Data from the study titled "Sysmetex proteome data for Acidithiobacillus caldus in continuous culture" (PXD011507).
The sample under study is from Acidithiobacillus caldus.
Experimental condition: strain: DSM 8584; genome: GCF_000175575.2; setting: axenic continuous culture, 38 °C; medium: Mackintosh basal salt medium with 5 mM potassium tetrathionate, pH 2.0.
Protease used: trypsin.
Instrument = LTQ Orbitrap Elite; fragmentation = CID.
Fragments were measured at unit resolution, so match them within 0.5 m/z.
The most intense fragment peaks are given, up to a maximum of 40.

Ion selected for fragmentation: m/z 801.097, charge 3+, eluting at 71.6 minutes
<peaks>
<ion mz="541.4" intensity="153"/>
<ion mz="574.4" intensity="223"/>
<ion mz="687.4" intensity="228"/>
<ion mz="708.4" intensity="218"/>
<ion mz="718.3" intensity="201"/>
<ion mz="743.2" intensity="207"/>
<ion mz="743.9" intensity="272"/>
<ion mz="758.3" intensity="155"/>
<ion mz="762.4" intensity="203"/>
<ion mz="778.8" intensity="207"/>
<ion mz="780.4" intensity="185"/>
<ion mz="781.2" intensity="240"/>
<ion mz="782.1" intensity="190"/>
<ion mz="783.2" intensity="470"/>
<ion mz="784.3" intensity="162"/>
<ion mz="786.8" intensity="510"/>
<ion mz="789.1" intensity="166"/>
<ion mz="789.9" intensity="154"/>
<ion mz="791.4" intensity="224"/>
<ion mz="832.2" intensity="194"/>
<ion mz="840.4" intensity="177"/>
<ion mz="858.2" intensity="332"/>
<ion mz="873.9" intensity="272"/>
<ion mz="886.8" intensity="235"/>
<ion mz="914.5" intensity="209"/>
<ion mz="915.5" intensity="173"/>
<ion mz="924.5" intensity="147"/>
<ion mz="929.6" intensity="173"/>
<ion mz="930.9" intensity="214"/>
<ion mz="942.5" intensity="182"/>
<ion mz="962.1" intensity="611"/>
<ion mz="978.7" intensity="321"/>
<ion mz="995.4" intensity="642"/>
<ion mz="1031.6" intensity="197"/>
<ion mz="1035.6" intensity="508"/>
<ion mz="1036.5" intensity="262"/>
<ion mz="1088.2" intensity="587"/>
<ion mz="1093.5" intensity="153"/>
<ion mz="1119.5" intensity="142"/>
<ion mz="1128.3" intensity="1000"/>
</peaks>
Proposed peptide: ILLDAEGKPYEADADLLQLWK (prob. 99%)
Monoisotopic mass: 2400.2577 Da
Bond coverage: 10 of 20
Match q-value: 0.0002
Source protein: Uncharacterized protein (BAE30_14740, A0A1E7YSQ6)
Protein's organism: Acidithiobacillus caldus
Assigned peaks:
m/z 574.4: y4
m/z 687.4: y5
m/z 708.4: b13^2
m/z 743.9: b14^2
m/z 840.4: b8
m/z 858.2: b16^2
m/z 873.9: y15^2
m/z 914.5: b17^2
m/z 978.7: b18^2
m/z 1031.6: y18^2
m/z 1088.2: y19^2
m/z 1128.3: b20^2